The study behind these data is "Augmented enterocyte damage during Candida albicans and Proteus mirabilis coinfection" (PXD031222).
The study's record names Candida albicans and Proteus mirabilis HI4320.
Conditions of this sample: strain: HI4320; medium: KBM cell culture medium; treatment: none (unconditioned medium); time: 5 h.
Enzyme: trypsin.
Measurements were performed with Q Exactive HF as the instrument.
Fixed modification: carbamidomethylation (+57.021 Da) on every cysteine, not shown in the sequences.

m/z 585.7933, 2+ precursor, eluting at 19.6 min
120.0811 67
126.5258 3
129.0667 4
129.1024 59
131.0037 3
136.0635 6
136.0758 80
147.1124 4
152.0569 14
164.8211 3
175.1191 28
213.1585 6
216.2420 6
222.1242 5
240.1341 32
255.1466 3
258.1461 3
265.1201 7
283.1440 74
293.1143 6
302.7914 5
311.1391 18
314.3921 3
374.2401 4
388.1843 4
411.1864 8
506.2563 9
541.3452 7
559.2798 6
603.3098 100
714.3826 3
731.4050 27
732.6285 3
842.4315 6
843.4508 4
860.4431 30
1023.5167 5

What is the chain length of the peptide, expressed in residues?
9 residues.

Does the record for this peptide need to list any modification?
No reportable modification.

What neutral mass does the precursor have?
The value is 1169.572 Da, the product of (m/z − 1.00728) and 2.

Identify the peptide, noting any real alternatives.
{"FYEKPTTER": "99%"}

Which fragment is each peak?
120.0811 -> imm(F), 136.0758 -> imm(Y), 175.1191 -> y1, 240.1341 -> EK-H2O internal, 258.1461 -> EK internal, 265.1201 -> YE-CO internal, 283.1440 -> a2, 293.1143 -> YE internal, 311.1391 -> b2, 388.1843 -> y3-NH3, 506.2563 -> y4, 603.3098 -> y5, 714.3826 -> y6-NH3, 731.4050 -> y6, 842.4315 -> y7-H2O, 860.4431 -> y7, 1023.5167 -> y8

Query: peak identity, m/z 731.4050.
The m/z 731.4050 peak is y6, meaning the last 6 residues (KPTTER), charge 1+.